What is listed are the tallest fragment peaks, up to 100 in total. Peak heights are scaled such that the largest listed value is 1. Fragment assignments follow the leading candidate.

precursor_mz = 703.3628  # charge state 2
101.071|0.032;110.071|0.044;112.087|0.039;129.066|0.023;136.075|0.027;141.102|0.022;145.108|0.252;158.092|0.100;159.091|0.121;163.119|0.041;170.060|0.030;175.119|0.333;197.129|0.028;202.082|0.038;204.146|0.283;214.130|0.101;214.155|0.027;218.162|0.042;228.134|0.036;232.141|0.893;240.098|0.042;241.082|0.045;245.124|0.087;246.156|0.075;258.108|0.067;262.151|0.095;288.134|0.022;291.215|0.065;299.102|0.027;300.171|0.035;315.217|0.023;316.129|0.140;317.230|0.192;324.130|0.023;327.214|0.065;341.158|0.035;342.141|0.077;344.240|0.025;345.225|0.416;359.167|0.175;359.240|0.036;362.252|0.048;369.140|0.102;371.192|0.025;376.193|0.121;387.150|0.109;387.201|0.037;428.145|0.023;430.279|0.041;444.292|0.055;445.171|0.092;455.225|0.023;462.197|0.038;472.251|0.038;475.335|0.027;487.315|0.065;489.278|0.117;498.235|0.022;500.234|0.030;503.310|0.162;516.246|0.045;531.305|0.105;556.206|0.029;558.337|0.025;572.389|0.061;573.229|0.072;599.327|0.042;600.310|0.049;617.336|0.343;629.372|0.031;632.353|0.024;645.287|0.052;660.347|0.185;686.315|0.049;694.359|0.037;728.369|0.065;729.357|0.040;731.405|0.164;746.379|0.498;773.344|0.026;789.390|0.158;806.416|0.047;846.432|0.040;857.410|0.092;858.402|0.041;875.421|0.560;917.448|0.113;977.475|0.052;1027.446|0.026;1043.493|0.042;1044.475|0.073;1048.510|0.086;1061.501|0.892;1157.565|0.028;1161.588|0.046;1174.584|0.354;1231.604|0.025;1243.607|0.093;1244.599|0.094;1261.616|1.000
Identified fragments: {"y1 +R": 175.119, "y2 +S": 262.151, "y3 +N": 376.193, "y4 +I": 489.278, "y5 +Q": 617.336, "y6 +E": 746.379, "y7 +E": 875.421, "y8 +W": 1061.501, "y9 +I": 1174.584, "b1 +[iTRAQ4plex]-S": 232.141, "b2 +I": 345.225, "b3 +W": 531.305, "b4 +E": 660.347, "b5 +E": 789.390, "b6 +Q": 917.448, "b9 +INS": 1231.604, "y1-NH3": 158.092, "y2-NH3": 245.124, "y3-NH3": 359.167, "y4-NH3": 472.251, "y5-H2O": 599.327, "y5-NH3": 600.310, "y6-H2O": 728.369, "y6-NH3": 729.357, "y7-H2O": 857.410, "y7-NH3": 858.402, "y8-H2O": 1043.493, "y8-NH3": 1044.475, "y9-NH3": 1157.565, "b2-H2O": 327.214, "a1": 204.146, "a2": 317.230, "a3": 503.310, "a4": 632.353, "prec-H2O++": 694.359, "internal NS": 202.082, "internal IN": 228.134, "internal EQ-H2O": 240.098, "internal EQ": 258.108, "internal WE-CO": 288.134, "internal IW": 300.171, "internal WE": 316.129, "internal EEQ-H2O": 369.140, "internal EQI": 371.192, "internal EEQ": 387.150, "internal WEE": 445.171, "internal EEQI": 500.234, "internal WEEQ": 573.229, "imm(Q)": 101.071, "imm(R-NH3)": 112.087, "imm(W)": 159.091, "tag ion": 145.108}
Best candidate: [iTRAQ4plex]-SIWEEQINSR, confident, 99%
Modified residues: an iTRAQ 4-plex tag on the N-terminus | Elemental formula: C58[13C]3H96N17[15N]O20 | Monoisotopic mass: 1404.7119 Da | Intensity explained: 72% | From protein: DnaJ homolog subfamily C member 10 (Dnajc10, Q9DC23) | Residues: 757-766 | Protein's organism: Mus musculus | Precursor neutral mass: 1404.711 Da | Residues whose order the peaks leave open: none

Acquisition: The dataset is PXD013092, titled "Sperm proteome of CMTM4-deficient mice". Sample species: Mus musculus. Recorded for this sample: material: sperm; itraq mix: Cmtm4 knockout and wild type. The proteins had been digested by trypsin. Tandem mass spectra were obtained on Q Exactive.